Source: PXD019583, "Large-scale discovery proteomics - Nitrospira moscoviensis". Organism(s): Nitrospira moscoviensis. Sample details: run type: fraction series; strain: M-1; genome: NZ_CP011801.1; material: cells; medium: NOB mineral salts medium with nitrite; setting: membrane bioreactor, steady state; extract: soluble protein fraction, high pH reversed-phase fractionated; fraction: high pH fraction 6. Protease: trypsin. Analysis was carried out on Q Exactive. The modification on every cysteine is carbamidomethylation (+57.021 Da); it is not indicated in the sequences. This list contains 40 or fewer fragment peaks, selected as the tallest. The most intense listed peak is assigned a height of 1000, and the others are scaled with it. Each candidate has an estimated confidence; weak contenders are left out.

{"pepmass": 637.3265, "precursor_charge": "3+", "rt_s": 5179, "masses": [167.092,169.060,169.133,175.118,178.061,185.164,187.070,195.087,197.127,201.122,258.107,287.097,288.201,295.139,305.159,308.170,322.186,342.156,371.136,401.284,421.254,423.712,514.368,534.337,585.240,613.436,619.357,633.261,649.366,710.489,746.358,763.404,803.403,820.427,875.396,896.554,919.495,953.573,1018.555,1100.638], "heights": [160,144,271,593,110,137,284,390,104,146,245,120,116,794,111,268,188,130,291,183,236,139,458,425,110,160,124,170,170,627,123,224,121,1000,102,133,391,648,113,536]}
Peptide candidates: {"QMFKDIEVVGNDLVFR": 0.90}
Modified residues: none
Error: -10.0 ppm
Protein: Peptidase U62 (pmbA, A0A0K2GA68)
Neutral mass: 1908.958 Da
Interpreted peaks:
  175.118 y1
  287.097 GND internal
  305.159 y2-NH3
  322.186 y2
  421.254 y3
  534.337 y4
  633.261 b5-NH3
  649.366 y5
  763.404 y6
  803.403 y7-NH3
  820.427 y7
  875.396 b7-NH3
  919.495 y8
  1018.555 y9
Probably mixed in: EGAMLLGHFGGEPVLLIR [z=3] - b2 187.070, b3 258.107, y2 288.201, y3 401.284, y4 514.368, y5 613.436, y6 710.489, y8 896.554, y9 953.573, y10 1100.638